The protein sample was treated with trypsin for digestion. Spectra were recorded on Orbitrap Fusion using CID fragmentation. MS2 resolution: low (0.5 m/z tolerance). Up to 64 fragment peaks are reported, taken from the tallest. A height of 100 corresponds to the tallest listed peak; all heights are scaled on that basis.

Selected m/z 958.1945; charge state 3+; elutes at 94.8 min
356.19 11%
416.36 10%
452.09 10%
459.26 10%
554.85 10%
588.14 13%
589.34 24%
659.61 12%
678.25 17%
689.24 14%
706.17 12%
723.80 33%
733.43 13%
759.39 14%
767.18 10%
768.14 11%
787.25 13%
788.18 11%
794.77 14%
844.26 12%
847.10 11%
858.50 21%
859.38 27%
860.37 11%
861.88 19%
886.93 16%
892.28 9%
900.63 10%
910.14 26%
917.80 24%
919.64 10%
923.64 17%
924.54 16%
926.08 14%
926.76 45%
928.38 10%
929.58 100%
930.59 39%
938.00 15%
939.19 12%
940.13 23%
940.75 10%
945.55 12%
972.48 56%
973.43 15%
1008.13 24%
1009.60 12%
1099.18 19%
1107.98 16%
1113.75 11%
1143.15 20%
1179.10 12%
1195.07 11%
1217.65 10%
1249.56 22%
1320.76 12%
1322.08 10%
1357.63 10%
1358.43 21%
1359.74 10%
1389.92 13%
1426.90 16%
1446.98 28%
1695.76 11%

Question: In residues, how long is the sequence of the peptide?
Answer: Length: 22 residues.

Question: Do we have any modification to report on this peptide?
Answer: Affirmative: a TMT 6/10/11-plex tag on the N-terminus, a TMT 6/10/11-plex tag on K21 and a TMT 6/10/11-plex tag on K22.

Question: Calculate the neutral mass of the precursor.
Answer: Neutral mass: 2871.562 Da; formula: (m/z − 1.00728) × 3.

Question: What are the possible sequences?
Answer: (tmt)-SVATAQAAPEEAAGPDMEALK(tmt)K(tmt)
Estimated confidence: 99%

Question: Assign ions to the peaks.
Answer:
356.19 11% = ?
416.36 10% = b2
452.09 10% = ?
459.26 10% = ?
554.85 10% = ?
588.14 13% = ?
589.34 24% = ?
659.61 12% = b5
678.25 17% = ?
689.24 14% = ?
706.17 12% = ?
723.80 33% = y9(2+)
733.43 13% = ?
759.39 14% = ?
767.18 10% = ?
768.14 11% = ?
787.25 13% = ?
788.18 11% = ?
794.77 14% = ?
844.26 12% = ?
847.10 11% = ?
858.50 21% = b7
859.38 27% = ?
860.37 11% = ?
861.88 19% = ?
886.93 16% = ?
892.28 9% = ?
900.63 10% = ?
910.14 26% = ?
917.80 24% = y4
919.64 10% = ?
923.64 17% = ?
924.54 16% = ?
926.08 14% = ?
926.76 45% = ?
928.38 10% = ?
929.58 100% = b8
930.59 39% = b8 M+1
938.00 15% = ?
939.19 12% = ?
940.13 23% = ?
940.75 10% = ?
945.55 12% = ?
972.48 56% = y14(2+)
973.43 15% = ?
1008.13 24% = y15(2+)
1009.60 12% = ?
1099.18 19% = ?
1107.98 16% = y17(2+)
1113.75 11% = ?
1143.15 20% = y18(2+)
1179.10 12% = ?
1195.07 11% = ?
1217.65 10% = ?
1249.56 22% = b21(2+)
1320.76 12% = ?
1322.08 10% = ?
1357.63 10% = ?
1358.43 21% = ?
1359.74 10% = ?
1389.92 13% = y8
1426.90 16% = b13
1446.98 28% = y9
1695.76 11% = ?